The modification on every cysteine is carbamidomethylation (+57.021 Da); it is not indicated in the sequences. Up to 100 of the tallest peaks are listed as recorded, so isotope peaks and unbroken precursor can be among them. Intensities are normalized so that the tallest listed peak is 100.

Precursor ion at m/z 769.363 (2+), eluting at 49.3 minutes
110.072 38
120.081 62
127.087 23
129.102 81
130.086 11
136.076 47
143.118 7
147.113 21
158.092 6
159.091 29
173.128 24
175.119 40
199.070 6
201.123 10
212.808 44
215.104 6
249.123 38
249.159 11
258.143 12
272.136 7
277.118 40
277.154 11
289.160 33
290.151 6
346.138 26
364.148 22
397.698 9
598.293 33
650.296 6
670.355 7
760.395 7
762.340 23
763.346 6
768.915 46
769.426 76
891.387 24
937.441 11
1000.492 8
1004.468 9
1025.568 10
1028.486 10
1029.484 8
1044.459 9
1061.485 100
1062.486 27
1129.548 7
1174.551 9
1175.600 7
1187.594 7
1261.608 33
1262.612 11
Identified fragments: 175.119 (y1 +R), 289.160 (y2 +N), 762.340 (y6), 891.387 (y7 +E), 1004.468 (y8 +L), 1061.485 (y9 +G), 1174.551 (y10 +I), 1261.608 (y11 +S), 277.118 (b2 +FE), 364.148 (b3 +S), 158.092 (y1-NH3), 272.136 (y2-NH3), 1044.459 (y9-NH3), 346.138 (b3-H2O), 249.123 (a2), 173.128 (int(SI-CO)), 201.123 (int(SI)), 258.143 (int(SIG)), 120.081 (Imm-F), 763.346 (y6 13C), 1062.486 (y9 13C), 1262.612 (y11 13C)
Sequence: FESIGLENTEENR - confident
Chemical formula: C64H100N18O26 | Calculated monoisotopic mass: 1536.7056 Da | Matched intensity: 49% | Taxon: Dreissena polymorpha | Order not shown by the fragments: F1-E2, N8-E11

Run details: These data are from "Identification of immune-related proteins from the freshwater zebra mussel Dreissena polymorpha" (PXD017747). Organism of origin: Dreissena polymorpha. Peptides were generated by digestion with trypsin. Instrument: Q Exactive HF.